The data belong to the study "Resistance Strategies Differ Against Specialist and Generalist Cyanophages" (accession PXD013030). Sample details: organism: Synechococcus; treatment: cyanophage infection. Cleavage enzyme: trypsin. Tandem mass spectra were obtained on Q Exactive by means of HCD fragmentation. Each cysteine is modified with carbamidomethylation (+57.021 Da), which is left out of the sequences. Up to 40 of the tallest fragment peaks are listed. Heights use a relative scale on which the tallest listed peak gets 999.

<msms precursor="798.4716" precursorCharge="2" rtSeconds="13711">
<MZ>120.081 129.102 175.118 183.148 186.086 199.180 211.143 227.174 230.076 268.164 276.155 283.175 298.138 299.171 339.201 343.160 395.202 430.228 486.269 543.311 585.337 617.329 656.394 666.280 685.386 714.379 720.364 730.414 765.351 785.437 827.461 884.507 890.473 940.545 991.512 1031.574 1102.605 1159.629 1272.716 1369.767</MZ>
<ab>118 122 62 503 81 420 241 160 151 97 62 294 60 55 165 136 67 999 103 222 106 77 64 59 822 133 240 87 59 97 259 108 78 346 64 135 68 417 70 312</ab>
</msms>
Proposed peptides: {"IIPIGAFVEILPGKE": "99%"}
Mods: none
Formula: C77H126N16O20
Monoisotopic mass: 1594.9334 Da
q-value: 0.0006
Order not shown by the fragments: P12-G13, K14-E15
Peak labels: 120.081 immonium F, 183.148 int(IP-CO), 199.180 a2, 211.143 int(IP), 227.174 b2, 268.164 int(PIG), 276.155 y2, 283.175 int(PGK), 339.201 int(PIGA), 430.228 y4, 486.269 int(PIGAF), 543.311 y5, 585.337 int(PIGAFV), 656.394 y6, 685.386 y13^2+, 785.437 y7, 884.507 y8, 940.545 b9, 1031.574 y9, 1102.605 y10, 1159.629 y11, 1272.716 y12, 1369.767 y13